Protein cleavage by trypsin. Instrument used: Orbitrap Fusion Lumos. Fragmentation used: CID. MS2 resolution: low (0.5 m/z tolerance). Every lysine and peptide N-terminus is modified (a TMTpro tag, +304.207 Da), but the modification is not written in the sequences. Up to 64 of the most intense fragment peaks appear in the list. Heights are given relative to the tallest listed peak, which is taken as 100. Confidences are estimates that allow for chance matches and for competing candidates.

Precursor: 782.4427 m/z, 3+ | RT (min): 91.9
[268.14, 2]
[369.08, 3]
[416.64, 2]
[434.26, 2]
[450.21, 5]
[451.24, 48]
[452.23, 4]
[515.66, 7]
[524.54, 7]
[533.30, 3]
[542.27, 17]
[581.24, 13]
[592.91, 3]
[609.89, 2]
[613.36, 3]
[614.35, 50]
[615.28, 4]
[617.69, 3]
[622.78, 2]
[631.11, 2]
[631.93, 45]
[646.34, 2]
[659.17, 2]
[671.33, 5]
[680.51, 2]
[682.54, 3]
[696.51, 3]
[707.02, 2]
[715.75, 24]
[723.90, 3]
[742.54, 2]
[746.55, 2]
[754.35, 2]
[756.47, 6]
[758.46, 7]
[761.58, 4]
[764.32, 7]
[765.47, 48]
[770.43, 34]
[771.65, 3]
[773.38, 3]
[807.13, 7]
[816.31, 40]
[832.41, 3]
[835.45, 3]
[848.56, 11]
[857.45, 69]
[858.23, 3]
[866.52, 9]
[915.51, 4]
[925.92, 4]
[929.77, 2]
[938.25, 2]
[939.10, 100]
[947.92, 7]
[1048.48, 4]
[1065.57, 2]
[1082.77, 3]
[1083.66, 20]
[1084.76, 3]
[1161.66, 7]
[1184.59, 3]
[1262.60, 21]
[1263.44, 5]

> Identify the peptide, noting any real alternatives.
{"EVIDASELTPAVTTYK": "very high"}

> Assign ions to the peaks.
{"y1": 451.24, "y2": 614.35, "y4": 816.31, "y5": 915.51, "y7": 1083.66, "y7^2+": 542.27, "y8": 1184.59, "y8^2+": 592.91, "b2": 533.30, "b3": 646.34, "b4": 761.58, "b5": 832.41, "b7": 1048.48, "b8": 1161.66, "b8^2+": 581.24, "b9": 1262.60, "b9^2+": 631.93, "b11^2+": 715.75, "b12^2+": 765.47, "b14^2+": 866.52, "b10-H2O^2+": 671.33, "b11-H2O^2+": 707.02, "b12-H2O^2+": 756.47, "b14-H2O^2+": 857.45, "b15-H2O^2+": 939.10, "y1 M+1": 452.23, "y2 M+1": 615.28, "y7 M+1": 1084.76, "b9 M+1": 1263.44}

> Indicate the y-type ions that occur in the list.
y1, y2, y4, y5, y7 and y8.